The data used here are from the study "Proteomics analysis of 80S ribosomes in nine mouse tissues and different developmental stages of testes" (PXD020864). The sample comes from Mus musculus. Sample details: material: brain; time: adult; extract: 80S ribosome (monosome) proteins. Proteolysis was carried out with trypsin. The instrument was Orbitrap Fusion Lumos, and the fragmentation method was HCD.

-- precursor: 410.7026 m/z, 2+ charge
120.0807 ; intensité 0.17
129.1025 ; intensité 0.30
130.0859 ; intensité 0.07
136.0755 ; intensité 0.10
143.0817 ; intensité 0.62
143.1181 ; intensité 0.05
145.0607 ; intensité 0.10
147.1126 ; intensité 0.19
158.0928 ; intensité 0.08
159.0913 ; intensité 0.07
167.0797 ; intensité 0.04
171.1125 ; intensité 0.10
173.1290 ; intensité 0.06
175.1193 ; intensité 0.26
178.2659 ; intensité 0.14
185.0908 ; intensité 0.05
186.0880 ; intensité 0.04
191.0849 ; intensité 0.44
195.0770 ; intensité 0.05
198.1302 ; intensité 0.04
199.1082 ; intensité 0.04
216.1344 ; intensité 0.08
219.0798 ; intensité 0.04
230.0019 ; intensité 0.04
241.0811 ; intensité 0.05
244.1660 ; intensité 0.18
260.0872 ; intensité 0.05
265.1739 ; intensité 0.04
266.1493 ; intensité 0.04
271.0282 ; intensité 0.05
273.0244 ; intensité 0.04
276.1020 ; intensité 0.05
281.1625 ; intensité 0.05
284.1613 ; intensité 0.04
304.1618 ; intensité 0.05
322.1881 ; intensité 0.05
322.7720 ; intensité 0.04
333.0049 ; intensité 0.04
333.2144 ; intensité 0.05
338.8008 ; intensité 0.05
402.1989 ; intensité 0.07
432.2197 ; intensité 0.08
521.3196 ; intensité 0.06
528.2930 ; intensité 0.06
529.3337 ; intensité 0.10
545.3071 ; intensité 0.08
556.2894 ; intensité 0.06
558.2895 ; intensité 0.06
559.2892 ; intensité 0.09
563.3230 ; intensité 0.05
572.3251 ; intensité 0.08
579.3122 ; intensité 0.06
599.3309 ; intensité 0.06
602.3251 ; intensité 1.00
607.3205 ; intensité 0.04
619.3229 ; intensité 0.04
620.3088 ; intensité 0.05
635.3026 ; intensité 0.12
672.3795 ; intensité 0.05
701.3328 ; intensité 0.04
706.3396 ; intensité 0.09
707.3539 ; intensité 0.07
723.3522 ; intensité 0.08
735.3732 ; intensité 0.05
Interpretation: SMGLQER
Assignment confidence: favoured
Not ruled out: AM(ox)GLQER (outside chance)
Another sequence also explains some of the peaks.
Explained peaks, taking the likeliest candidate:
mz,ion
175.1193,y1+
304.1618,y2+
432.2197,y3+
545.3071,y4+
602.3251,y5+
219.0798,b2+
276.1020,b3+
158.0928,y1-NH3+
191.0849,a2+